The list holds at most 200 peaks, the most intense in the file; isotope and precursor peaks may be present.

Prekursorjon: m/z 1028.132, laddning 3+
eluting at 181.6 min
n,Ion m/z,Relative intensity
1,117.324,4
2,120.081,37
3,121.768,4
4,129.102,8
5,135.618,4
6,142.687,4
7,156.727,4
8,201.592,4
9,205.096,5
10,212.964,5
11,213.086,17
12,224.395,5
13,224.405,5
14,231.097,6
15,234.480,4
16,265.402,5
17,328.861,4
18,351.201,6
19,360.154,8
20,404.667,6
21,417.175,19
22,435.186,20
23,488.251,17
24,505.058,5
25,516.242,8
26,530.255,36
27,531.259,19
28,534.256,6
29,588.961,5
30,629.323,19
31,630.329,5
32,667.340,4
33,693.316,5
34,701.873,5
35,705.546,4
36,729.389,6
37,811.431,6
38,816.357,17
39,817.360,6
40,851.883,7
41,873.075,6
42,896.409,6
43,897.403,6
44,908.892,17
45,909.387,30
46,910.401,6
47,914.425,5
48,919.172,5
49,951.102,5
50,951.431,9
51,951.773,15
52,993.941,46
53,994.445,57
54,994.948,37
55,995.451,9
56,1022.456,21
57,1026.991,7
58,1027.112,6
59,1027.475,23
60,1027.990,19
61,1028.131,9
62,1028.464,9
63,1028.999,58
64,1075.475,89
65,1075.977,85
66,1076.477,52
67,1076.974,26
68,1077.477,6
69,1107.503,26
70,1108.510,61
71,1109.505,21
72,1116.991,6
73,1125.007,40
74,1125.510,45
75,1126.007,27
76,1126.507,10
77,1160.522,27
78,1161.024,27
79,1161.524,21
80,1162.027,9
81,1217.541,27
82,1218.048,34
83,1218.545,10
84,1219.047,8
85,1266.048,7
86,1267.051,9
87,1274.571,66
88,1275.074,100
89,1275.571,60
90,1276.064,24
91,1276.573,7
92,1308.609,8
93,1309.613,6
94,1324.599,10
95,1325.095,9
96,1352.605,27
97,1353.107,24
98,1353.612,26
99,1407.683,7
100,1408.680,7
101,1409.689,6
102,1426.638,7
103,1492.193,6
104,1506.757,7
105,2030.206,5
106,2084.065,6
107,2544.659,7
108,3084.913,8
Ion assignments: 120.081 = immonium F, 129.102 = y1-H2O, 205.096 = internal FG, 213.086 = b2-H2O, 231.097 = b2, 351.201 = y3, 360.154 = b3-H2O, 417.175 = b4-H2O, 435.186 = b4, 516.242 = b5-H2O, 534.256 = b5, 693.316 = y12^2, 816.357 = b8-NH3, 817.360 = b8-NH3 isotope, 908.892 = y16^2, 909.387 = y16^2 isotope, 914.425 = b9-H2O, 951.102 = y26^3, 951.431 = y26^3 isotope, 951.773 = y26^3 2nd isotope, 993.941 = y18^2, 994.445 = y18^2 isotope, 994.948 = y18^2 2nd isotope, 995.451 = y18^2 3rd isotope, 1075.475 = y19^2, 1075.977 = y19^2 isotope, 1076.477 = y19^2 2nd isotope, 1076.974 = y19^2 3rd isotope, 1125.007 = y20^2, 1125.510 = y20^2 isotope, 1126.007 = y20^2 2nd isotope, 1126.507 = y20^2 3rd isotope, 1160.522 = y21^2, 1161.024 = y21^2 isotope, 1161.524 = y21^2 2nd isotope, 1162.027 = y21^2 3rd isotope, 1217.541 = y22^2, 1218.048 = y22^2 isotope, 1218.545 = y22^2 2nd isotope, 1219.047 = y22^2 3rd isotope, 1266.048 = y23-NH3^2, 1274.571 = y23^2, 1275.074 = y23^2 isotope, 1275.571 = y23^2 2nd isotope, 1276.064 = y23^2 3rd isotope, 1352.605 = y25^2, 1353.107 = y25^2 isotope, 1353.612 = y25^2 2nd isotope
Leading candidate: ETFGVNNAVYGIDAMNPSSRDDFTEFGK picked at isotope +1
Match probability: 90%
Alternatives: none
Elemental formula: C134H197N35O47S
Calculated mass: 3080.3822 Da
Share of listed intensity explained: 68%
Taxon: Homo sapiens

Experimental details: The sample under study is from Homo sapiens. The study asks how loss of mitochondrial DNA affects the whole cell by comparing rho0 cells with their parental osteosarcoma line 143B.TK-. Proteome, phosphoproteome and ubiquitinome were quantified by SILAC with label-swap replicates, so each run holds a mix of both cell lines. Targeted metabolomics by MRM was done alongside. The sample: material: cells; strain: 143B.TK- and its rho0 derivative (mixed); method: SILAC labelling, Q Exactive; silac mix: rho0 cells versus parental 143B.TK- cells; fraction: pH 5. The digest was prepared with trypsin. The peptide ions were fragmented by HCD.